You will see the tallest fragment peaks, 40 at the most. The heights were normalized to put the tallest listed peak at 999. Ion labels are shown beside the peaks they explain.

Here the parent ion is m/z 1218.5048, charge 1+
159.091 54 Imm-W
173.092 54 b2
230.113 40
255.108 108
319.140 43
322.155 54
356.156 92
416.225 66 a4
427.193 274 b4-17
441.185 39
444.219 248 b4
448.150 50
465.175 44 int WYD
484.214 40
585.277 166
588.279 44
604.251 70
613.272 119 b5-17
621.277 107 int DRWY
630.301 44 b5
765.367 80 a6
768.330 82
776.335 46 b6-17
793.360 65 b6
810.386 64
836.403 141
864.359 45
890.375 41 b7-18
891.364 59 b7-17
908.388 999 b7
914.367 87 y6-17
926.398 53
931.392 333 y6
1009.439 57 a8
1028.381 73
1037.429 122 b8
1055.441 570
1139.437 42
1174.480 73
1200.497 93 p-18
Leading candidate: ATDRWYDEY, confident, 99%
Mods: none
Mass error: -1.1 ppm
Cleavages seen: 7 of 8
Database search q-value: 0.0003
Neutral mass: 1217.498 Da

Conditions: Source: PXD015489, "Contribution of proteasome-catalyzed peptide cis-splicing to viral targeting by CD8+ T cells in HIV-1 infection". Origin (species): Homo sapiens. Take into account that no protease digestion was applied to these peptides. The measurements were made on Orbitrap Fusion Lumos.